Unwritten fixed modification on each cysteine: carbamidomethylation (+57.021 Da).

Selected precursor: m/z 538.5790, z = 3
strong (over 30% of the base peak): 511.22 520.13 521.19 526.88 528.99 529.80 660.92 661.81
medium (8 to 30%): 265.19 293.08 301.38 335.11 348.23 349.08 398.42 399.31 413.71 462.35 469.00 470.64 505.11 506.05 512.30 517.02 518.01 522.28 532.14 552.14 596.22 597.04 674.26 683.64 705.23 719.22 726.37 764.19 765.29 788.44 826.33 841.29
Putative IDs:
- APHDLYENYYSNK	99%
Elemental formula: C73H100N18O24
Theoretical neutral mass: 1612.7158 Da
Error: -0.4 ppm
Intensity explained: 20%
Backbone bonds with an ion: 4 of 12
Protein match: Endoplasmin homolog (KP509_32G055000, A0A8T2QTH4)
Position in protein: 394-406
Taxon: Ceratopteris richardii
Order not shown by the fragments: A1-E7, S11-K13
Fragment annotation: 348.23 [y3]; 511.22 [y4]; 674.26 [y5]; 788.44 [y6]; 826.33 [b7]; 413.71 [b7 2+]; 470.64 [b8 2+]; 552.14 [b9 2+]; 512.30 [y4 13C]

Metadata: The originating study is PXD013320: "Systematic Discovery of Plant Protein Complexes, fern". Derived from Ceratopteris richardii. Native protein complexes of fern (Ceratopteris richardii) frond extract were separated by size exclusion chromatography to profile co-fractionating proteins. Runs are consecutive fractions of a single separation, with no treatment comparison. Recorded for this sample: run type: fraction series; material: frond extract; extract: native extract, size exclusion chromatography. The protease here was trypsin. Acquisition instrument: Orbitrap Fusion. The fragment scans are low resolution (about ±0.5 m/z).